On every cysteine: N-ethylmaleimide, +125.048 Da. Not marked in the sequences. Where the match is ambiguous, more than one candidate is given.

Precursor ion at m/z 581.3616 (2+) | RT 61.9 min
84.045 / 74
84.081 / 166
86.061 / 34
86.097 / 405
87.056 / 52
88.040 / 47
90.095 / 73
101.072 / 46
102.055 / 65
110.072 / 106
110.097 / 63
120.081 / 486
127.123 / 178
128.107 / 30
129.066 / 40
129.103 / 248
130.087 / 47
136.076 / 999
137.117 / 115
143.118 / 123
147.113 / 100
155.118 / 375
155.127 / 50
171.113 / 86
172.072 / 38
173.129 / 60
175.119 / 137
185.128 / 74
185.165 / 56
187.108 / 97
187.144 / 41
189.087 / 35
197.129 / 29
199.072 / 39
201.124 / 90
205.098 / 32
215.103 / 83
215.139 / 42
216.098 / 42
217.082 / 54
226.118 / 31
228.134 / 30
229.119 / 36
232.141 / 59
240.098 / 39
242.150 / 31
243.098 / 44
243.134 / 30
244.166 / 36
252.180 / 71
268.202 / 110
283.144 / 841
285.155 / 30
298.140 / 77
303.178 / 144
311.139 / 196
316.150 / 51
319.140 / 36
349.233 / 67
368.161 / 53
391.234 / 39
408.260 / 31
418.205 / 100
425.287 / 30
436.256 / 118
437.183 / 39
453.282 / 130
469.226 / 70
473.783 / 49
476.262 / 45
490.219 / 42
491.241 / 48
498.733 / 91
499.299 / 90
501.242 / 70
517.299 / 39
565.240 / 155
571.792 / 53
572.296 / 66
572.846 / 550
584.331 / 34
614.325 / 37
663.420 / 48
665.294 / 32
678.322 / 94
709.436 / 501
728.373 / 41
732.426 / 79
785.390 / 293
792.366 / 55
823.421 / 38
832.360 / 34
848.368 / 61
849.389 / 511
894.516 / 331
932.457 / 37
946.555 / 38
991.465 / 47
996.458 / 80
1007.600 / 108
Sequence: (+26)-KLGQPLPQVR 0.50
Interpreted peaks:
175.119  y(1)
499.299  y(4)
709.436  y(6)
894.516  y(8)
1007.600  y(9)
155.118  b(1)
268.202  b(2)
453.282  b(4)
663.420  b(6)
436.256  b(4)-NH3
127.123  a(1)
425.287  a(4)
572.846  precursor-NH3^2+
84.045  imm(Q-NH3)
84.081  imm(K-NH3)
86.097  imm(L/I)
101.072  imm(Q)

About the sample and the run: Source organism: Drosophila melanogaster. The sample: strain: S2R+; material: cells; silac mix: Hakai knockdown (heavy) vs lacZ control knockdown (light), forward. Proteolysis: trypsin. Tandem mass spectra were obtained on Q Exactive Plus by means of HCD fragmentation.